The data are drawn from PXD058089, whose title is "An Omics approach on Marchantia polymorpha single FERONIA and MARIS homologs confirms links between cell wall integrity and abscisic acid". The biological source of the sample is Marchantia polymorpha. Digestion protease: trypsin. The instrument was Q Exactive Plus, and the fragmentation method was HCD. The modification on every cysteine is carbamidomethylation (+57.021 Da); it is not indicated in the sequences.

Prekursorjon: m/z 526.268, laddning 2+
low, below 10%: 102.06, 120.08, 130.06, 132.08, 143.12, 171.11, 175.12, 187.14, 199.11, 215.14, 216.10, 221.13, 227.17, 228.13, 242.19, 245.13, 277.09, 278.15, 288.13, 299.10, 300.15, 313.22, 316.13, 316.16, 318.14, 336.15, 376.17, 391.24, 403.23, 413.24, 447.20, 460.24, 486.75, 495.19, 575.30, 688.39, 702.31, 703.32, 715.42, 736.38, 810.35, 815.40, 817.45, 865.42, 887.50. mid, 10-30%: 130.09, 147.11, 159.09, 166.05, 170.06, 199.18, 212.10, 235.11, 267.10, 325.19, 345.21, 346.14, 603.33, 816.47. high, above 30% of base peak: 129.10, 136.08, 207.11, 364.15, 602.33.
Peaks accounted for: 102.06 is y1-CH4SO | 120.08 is immonium F | 166.05 is y1 | 242.19 is b2 | 267.10 is y2 | 300.15 is y3-CH4SO | 313.22 is b3 | 346.14 is y3-H2O | 364.15 is y3 | 495.19 is y4 | 688.39 is b6 | 810.35 is y7
Matches:
1. LKAPFMPTM(ox), probability 99%
Mods: oxidation on M9
Chemical formula: C48H78N10O12S2
Calculated monoisotopic mass: 1050.5242 Da
Backbone bonds with an ion: 6 of 8
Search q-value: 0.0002
Order not fixed by the main ion series: L1-K2, P4-F5